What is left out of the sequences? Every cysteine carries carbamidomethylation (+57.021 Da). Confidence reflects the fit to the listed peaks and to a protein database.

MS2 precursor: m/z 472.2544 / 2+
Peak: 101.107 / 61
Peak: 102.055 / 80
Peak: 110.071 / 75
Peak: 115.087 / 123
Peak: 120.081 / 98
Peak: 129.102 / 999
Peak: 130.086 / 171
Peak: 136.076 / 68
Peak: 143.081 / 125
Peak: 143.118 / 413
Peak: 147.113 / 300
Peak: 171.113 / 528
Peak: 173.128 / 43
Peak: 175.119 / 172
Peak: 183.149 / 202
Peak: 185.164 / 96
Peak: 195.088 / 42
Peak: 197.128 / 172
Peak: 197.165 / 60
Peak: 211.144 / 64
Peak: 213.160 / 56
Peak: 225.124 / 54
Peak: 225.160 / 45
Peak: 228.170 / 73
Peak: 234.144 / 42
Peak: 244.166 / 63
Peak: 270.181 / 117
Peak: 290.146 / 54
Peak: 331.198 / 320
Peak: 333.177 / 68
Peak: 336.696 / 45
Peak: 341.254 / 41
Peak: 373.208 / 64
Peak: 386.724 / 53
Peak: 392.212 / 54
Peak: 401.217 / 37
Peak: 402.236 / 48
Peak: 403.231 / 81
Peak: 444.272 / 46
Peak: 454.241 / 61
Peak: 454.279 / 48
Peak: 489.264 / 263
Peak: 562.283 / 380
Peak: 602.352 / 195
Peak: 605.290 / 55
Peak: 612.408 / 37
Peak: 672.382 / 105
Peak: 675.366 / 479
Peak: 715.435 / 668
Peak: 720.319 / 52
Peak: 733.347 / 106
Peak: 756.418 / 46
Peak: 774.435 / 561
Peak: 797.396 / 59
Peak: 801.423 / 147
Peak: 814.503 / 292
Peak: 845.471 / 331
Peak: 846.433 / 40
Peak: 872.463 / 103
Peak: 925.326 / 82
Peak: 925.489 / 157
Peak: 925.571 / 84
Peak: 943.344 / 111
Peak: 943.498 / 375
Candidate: AAEGHAFLK, 90%
Mods: none
Formula: C43H66N12O12
Mass error: +2.0 ppm
Matched intensity: 29%
Cleavages seen: 4 of 8
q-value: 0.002
Neutral mass: 942.494 Da
Residues the ladder does not order: G4-L8
Peaks accounted for:
Peak: 101.107 / 61 K immonium
Peak: 102.055 / 80 E immonium
Peak: 110.071 / 75 H immonium
Peak: 115.087 / 123 a2
Peak: 120.081 / 98 F immonium
Peak: 129.102 / 999 y1-H2O
Peak: 130.086 / 171 y1-NH3
Peak: 136.076 / 68 unassigned
Peak: 143.081 / 125 b2
Peak: 143.118 / 413 unassigned
Peak: 147.113 / 300 y1
Peak: 171.113 / 528 unassigned
Peak: 173.128 / 43 unassigned
Peak: 175.119 / 172 unassigned
Peak: 183.149 / 202 unassigned
Peak: 185.164 / 96 unassigned
Peak: 195.088 / 42 unassigned
Peak: 197.128 / 172 unassigned
Peak: 197.165 / 60 unassigned
Peak: 211.144 / 64 unassigned
Peak: 213.160 / 56 unassigned
Peak: 225.124 / 54 unassigned
Peak: 225.160 / 45 unassigned
Peak: 228.170 / 73 unassigned
Peak: 234.144 / 42 unassigned
Peak: 244.166 / 63 unassigned
Peak: 270.181 / 117 unassigned
Peak: 290.146 / 54 unassigned
Peak: 331.198 / 320 unassigned
Peak: 333.177 / 68 unassigned
Peak: 336.696 / 45 y6^2
Peak: 341.254 / 41 unassigned
Peak: 373.208 / 64 unassigned
Peak: 386.724 / 53 unassigned
Peak: 392.212 / 54 y7-H2O^2
Peak: 401.217 / 37 y7^2
Peak: 402.236 / 48 unassigned
Peak: 403.231 / 81 unassigned
Peak: 444.272 / 46 unassigned
Peak: 454.241 / 61 unassigned
Peak: 454.279 / 48 unassigned
Peak: 489.264 / 263 unassigned
Peak: 562.283 / 380 unassigned
Peak: 602.352 / 195 unassigned
Peak: 605.290 / 55 unassigned
Peak: 612.408 / 37 unassigned
Peak: 672.382 / 105 y6
Peak: 675.366 / 479 unassigned
Peak: 715.435 / 668 unassigned
Peak: 720.319 / 52 unassigned
Peak: 733.347 / 106 unassigned
Peak: 756.418 / 46 unassigned
Peak: 774.435 / 561 unassigned
Peak: 797.396 / 59 b8
Peak: 801.423 / 147 y7
Peak: 814.503 / 292 unassigned
Peak: 845.471 / 331 unassigned
Peak: 846.433 / 40 unassigned
Peak: 872.463 / 103 y8
Peak: 925.326 / 82 unassigned
Peak: 925.489 / 157 unassigned
Peak: 925.571 / 84 unassigned
Peak: 943.344 / 111 unassigned
Peak: 943.498 / 375 p

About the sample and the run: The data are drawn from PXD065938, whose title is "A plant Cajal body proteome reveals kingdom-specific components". The sample is from Nicotiana benthamiana. Recorded for this sample: material: leaf nuclear fractions and isolated Cajal bodies; extract: fluorescence-activated sorted nuclei and particles, crosslink reversed; method: label-free, Orbitrap Exploris 480, top20 HCD; pooled peak list. The proteins were cleaved with trypsin. Where isotope peaks gave a fragment's charge, it was converted to its singly charged m/z.